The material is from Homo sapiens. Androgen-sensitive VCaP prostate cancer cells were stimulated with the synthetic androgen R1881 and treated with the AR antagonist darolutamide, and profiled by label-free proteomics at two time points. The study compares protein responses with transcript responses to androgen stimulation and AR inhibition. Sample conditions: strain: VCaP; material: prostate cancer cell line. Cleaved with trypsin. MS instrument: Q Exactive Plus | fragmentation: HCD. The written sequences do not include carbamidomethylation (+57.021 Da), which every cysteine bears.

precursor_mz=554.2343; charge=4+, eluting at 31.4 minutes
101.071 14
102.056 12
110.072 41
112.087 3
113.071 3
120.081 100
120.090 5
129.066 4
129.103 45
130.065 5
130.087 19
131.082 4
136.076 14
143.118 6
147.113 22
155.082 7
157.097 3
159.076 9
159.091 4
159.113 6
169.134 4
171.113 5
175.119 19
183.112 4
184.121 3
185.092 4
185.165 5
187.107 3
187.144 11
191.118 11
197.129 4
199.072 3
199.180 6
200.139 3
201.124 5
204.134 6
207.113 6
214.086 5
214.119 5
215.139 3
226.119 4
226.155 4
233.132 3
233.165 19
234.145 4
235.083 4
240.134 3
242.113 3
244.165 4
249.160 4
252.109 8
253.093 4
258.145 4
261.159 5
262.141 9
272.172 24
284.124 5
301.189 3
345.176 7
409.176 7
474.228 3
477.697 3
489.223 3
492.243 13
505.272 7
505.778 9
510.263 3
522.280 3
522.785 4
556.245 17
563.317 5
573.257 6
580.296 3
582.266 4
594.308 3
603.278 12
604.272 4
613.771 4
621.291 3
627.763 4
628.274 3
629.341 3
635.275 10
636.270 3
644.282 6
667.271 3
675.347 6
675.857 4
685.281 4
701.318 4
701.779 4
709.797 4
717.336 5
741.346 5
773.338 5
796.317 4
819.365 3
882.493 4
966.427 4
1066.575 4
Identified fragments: 147.113 y1 +K, 262.141 y2 +D, 409.176 y3 +M[+15.9949], 556.245 y4 +F, 685.281 y5 +E, 261.159 b2 +FL, 966.427 b8, 627.763 b10^2+ +QC, 129.103 y1-H2O, 130.087 y1-NH3, 345.176 y3-CH4SO, 492.243 y4-CH4SO, 621.291 y5-CH4SO, 667.271 y5-H2O, 796.317 y6-NH3, 582.266 b5-NH3, 233.165 a2, 101.071 Imm-Q, 102.056 Imm-E, 110.072 Imm-H, 120.081 Imm-F
Plausible peptides:
1. FLNHSTEHQCM[+15.9949]QEFM[+15.9949]DK (prob. 0.99)
Mods: oxidation on M11 and oxidation on M15; Elemental formula: C92H136N26O32S3; Calculated monoisotopic mass: 2212.8976 Da; Precursor mass error: +4.7 ppm; Matched intensity: 46%; Backbone bonds with an ion: 8 of 16; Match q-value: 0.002; Protein: Histamine N-methyltransferase (HNMT, P50135); Observed mass: 2212.908 Da